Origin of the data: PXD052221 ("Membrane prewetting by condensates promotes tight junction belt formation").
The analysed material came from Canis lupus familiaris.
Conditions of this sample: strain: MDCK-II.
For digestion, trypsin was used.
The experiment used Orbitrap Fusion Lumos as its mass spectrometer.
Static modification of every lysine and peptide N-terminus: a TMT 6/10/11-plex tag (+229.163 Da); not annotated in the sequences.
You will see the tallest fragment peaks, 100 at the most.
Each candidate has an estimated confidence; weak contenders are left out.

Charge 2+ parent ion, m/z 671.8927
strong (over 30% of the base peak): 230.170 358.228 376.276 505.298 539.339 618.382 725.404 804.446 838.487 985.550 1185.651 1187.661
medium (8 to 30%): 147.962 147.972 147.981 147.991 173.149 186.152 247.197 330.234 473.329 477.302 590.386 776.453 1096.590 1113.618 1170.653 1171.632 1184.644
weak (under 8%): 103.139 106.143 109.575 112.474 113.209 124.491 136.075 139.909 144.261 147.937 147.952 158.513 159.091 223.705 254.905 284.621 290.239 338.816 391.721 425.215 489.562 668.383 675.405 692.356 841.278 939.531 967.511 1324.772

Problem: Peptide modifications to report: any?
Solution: Nope.

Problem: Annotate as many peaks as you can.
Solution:
mz,ion
376.276,y1 +K
539.339,y2 +Y
668.383,y3 +E
725.404,y4 +G
838.487,y5 +L
985.550,y6 +F
358.228,b1 +Q
505.298,b2 +F
618.382,b3 +L
675.405,b4 +G
804.446,b5 +E
967.511,b6 +Y
330.234,a1
477.302,a2
590.386,a3
776.453,a5
136.075,immonium Y
230.170,intact tag

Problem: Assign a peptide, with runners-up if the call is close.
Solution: QFLGEYK
Estimated probability: 0.99
Runners-up: none

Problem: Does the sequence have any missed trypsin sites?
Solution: No, none.

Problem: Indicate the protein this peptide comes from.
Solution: Serine/threonine-protein kinase SMG1 (LOC100856583, A0A8C0Q608), residues 3427 to 3433 (not unique: other genes encoding it, 2).

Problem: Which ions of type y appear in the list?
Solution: y1, y2, y3, y4, y5 and y6.